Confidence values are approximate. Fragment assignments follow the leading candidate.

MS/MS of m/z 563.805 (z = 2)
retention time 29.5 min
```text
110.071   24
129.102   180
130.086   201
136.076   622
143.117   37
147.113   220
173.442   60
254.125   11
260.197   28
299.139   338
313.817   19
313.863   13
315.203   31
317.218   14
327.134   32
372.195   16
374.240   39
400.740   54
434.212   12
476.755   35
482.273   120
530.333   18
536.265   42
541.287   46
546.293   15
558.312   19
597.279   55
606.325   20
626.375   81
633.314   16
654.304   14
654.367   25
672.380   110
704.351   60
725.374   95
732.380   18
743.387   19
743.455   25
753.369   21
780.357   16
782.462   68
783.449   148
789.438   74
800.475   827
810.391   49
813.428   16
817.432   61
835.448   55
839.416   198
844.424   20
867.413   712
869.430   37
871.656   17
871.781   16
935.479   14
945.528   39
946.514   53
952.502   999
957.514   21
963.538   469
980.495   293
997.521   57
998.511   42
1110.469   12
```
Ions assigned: y1+ +K (147.113), y2+ +I (260.197), y3+ +G (317.218), y4+ +G (374.240), y6+ +GV (530.333), y8+ +GR (743.455), y9+ +G (800.475), y9++ (400.740), y10+ +Y (963.538), y10++ (482.273), b2+ +YY (327.134), b5+ +GGR (597.279), b5++ (299.139), b6+ +G (654.304), b7+ +V (753.369), b8+ +G (810.391), b9+ +G (867.413), b9++ (434.212), b10+ +I (980.495), y1-H2O+ (129.102), y1-NH3+ (130.086), y9-NH3+ (783.449), y10-NH3+ (946.514), a7+ (725.374), a9+ (839.416), a10+ (952.502), imm. Y (136.076)
Likeliest peptide: YYGGRGVGGIK
Certainty: 0.99
Alternative assignments: none in contention
Chemical formula: C51H79N15O14
Bonds covered: 9 of 10
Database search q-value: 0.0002
Likely co-fragmented peptide: AVLTHSGFPAK/2 at m/z 564.32, with y3+ (315.203), y6+ (606.325), y7+ (743.387), b8+ (813.428), y9+ (957.514)

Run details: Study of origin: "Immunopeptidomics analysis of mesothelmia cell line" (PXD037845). Sample from Homo sapiens. Protease treatment was omitted before the peptides were measured. Instrument of acquisition: Orbitrap Fusion.